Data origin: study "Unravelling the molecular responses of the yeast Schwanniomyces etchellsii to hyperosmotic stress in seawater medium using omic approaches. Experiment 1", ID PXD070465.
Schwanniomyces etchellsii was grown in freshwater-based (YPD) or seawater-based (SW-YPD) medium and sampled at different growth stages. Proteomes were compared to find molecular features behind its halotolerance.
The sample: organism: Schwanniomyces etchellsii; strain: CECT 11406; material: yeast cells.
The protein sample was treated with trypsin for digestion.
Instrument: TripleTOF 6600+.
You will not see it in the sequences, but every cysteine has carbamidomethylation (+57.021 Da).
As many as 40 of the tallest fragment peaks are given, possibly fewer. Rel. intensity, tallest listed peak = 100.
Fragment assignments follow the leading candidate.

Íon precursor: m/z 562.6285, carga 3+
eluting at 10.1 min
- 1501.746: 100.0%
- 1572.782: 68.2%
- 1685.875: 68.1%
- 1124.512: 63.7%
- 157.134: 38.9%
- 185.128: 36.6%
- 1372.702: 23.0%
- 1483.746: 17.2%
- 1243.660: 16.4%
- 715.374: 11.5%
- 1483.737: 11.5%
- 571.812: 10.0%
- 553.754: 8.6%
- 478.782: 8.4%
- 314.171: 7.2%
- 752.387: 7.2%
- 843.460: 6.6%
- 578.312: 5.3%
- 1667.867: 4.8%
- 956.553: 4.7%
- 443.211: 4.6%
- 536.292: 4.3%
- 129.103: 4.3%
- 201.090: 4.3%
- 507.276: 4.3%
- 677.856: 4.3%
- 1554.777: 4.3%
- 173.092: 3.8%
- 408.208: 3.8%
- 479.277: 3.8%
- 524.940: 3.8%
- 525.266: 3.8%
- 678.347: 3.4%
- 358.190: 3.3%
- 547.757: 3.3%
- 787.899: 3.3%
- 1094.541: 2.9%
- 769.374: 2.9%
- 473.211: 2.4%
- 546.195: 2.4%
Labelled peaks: 408.21 = y4, 507.28 = y5 +V, 578.31 = y6 +A, 715.37 = y7 +H, 358.19 = y7²⁺, 843.46 = y8 +K, 956.55 = y9 +I, 478.78 = y9²⁺, 536.29 = y10²⁺ +D, 571.81 = y11²⁺ +A, 1243.66 = y12 +T, 1372.70 = y13 +E, 1501.75 = y14 +E, 1572.78 = y15 +A, 185.13 = b2 +LA, 314.17 = b3 +E, 443.21 = b4 +E, 129.10 = y1-H2O, 677.86 = y13-H2O²⁺, 678.35 = y13-NH3²⁺, 1483.74 = y14-H2O, 1554.78 = y15-H2O, 157.13 = a2, 1685.88 = parent, 173.09 = int(TA)
First choice: LAEETADIKHAVSSSK, probability 0.99
Formula: C71H120N20O27; Backbone bonds with an ion: 12 of 15; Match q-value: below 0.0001